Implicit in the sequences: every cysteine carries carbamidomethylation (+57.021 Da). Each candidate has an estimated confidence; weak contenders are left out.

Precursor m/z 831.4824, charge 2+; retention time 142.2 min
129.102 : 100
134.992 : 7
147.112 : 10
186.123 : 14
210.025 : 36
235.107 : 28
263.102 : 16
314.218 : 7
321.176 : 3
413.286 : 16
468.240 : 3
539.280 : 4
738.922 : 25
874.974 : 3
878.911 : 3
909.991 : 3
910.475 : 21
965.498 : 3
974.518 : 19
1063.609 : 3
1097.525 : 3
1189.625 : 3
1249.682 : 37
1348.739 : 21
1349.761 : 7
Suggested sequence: GKKVGEALNLLAFSSK (0.99)
Modified residues: none
Theoretical neutral mass: 1660.9512 Da
Cleavages seen: 8 of 15
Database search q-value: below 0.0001
Neutral mass: 1660.950 Da
Identified fragments:
ion	m/z
y1	147.112
y3	321.176
y4	468.240
y5	539.280
y10	1063.609
y12	1249.682
y13	1348.739
y14++	738.922
b2	186.123
b3	314.218
b4	413.286
y1-H2O	129.102

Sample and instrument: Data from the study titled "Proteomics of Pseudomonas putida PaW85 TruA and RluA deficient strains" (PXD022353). Biological source: Pseudomonas putida KT2440. Recorded for this sample: strain: PaW85 (KT2440 isogenic); material: whole cells; genotype: truA deletion; medium: M9 glucose + casamino acids; time: mid-log phase. Digested with trypsin. Mass spectrometer used: LTQ Orbitrap XL.